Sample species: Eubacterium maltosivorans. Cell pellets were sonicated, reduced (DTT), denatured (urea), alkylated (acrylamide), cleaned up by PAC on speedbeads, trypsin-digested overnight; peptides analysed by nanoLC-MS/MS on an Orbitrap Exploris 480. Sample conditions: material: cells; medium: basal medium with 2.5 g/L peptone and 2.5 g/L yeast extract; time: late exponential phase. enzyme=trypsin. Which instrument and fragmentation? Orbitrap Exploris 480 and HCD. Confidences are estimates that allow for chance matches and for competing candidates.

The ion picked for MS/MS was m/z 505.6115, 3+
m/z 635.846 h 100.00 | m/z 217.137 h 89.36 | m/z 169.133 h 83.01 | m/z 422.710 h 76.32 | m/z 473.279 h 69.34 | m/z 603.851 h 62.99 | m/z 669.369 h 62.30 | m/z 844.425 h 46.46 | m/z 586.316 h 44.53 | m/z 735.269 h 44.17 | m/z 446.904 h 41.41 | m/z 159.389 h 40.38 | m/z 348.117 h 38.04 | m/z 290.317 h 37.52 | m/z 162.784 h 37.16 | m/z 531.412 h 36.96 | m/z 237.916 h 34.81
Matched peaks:
844.425  y(6)+
422.710  y(6)++
586.316  y(9)++ +TLL
635.846  y(10)++ +V
603.851  y(10)-CH4SO++
217.137  a(2)+
Suggested sequence: IMVTLLHEM(ox)QKR
P(correct): 90%
Molecular formula: C65H115N19O18S2 | Calculated monoisotopic mass: 1513.8109 Da | Precursor mass error: +1.2 ppm | Cleavages seen: 3 of 11 | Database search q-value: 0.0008 | Source protein: Acetyl-CoA acetyltransferase (CPZ25_015195, A0A4V1GMA6) | Position in protein: 358-369 | Species: Eubacterium maltosivorans | Observed mass: 1513.813 Da